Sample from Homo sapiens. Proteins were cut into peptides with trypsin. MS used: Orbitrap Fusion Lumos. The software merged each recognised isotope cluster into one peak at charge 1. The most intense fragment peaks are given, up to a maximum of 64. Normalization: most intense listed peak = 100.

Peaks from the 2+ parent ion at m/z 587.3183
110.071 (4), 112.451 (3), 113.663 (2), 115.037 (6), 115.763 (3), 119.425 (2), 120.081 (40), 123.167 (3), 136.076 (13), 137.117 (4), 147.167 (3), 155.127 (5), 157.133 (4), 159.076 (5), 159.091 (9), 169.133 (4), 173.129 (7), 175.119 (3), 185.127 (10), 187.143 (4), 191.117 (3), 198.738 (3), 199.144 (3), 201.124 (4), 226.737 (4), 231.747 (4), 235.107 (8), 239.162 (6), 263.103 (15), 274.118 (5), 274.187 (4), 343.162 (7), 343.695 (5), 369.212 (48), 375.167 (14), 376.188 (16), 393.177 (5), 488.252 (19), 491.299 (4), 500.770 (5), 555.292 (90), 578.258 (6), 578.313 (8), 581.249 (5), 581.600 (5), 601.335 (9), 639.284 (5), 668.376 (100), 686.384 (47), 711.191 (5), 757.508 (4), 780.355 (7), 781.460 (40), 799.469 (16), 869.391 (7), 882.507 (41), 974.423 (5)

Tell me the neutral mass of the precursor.
Subtract 1.00728 from the m/z and multiply the result by 2: 1172.622 Da.

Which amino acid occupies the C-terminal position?
Residue: arginine (R).

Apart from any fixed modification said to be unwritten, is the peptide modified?
The answer is yes: a heavy SILAC label on R10.

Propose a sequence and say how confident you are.
GSFTLLWPSR(+10)
P(correct): 99%

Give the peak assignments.
y5 at 668.38, y4 at 555.29, y3 at 369.21, y7 at 882.51, y6 at 781.46, immonium F at 120.08, b5-H2O at 488.25, b4-H2O at 375.17, y1 at 185.13, immonium W at 159.09, b6-H2O at 601.34, int(SF) at 235.11, p-H2O++ at 578.31, b3-H2O at 274.12, b4 at 393.18

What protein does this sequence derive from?
Unconventional myosin-Ig (MYO1G, B0I1T2), residues 1009 to 1018.

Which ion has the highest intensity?
m/z 668.376 corresponds to y5, i.e. the last 5 residues (LWPSR), charge 1+.

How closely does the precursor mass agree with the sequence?
theoretical_mz=587.3182; error=+0.2 ppm.